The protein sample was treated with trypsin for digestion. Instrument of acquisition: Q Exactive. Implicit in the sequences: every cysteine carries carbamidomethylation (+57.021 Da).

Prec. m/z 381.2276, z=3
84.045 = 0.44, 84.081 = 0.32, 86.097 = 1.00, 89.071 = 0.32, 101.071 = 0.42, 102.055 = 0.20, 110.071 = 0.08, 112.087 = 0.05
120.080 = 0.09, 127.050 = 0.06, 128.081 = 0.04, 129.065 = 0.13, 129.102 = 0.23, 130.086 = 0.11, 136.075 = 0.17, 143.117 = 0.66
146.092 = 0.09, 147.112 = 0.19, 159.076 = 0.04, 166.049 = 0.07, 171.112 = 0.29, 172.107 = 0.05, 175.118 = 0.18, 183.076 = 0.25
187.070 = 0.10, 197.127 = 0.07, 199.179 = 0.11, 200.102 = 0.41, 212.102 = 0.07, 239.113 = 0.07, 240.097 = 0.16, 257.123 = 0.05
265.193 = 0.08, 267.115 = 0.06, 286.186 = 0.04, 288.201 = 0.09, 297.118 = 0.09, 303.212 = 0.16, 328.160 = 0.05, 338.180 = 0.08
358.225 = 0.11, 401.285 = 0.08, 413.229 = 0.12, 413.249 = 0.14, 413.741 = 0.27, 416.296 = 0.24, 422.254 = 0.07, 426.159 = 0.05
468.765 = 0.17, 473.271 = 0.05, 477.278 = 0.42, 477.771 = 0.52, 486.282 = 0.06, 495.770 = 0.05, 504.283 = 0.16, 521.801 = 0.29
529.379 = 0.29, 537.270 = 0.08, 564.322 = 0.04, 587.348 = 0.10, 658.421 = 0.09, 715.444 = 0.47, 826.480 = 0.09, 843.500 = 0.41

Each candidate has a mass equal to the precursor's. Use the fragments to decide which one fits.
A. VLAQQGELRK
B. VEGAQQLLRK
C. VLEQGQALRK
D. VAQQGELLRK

VAQQGELLRK, choice D. b and y ions that find a matching peak: 4 for A, 6 for B, 4 for C and 13 for D.

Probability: 99%
Assigned peaks: 84.045 = immonium E-H2O; 84.081 = immonium K-NH3; 86.097 = immonium L/I; 101.071 = immonium Q; 102.055 = immonium E; 112.087 = immonium R-NH3; 129.102 = y1-H2O; 130.086 = y1-NH3; 143.117 = a2; 147.112 = y1; 159.076 = internal GE-CO; 171.112 = b2; 172.107 = internal AQ-CO; 187.070 = internal GE; 200.102 = internal AQ; 257.123 = internal QQ; 265.193 = y4^2; 286.186 = y2-NH3; 303.212 = y2; 328.160 = internal AQQ; 358.225 = y6^2; 413.249 = y7-H2O^2; 413.741 = y7-NH3^2; 416.296 = y3; 422.254 = y7^2; 477.278 = y8-H2O^2; 477.771 = y8-NH3^2; 486.282 = y8^2; 521.801 = y9^2; 529.379 = y4; 658.421 = y5; 715.444 = y6; 826.480 = y7-NH3; 843.500 = y7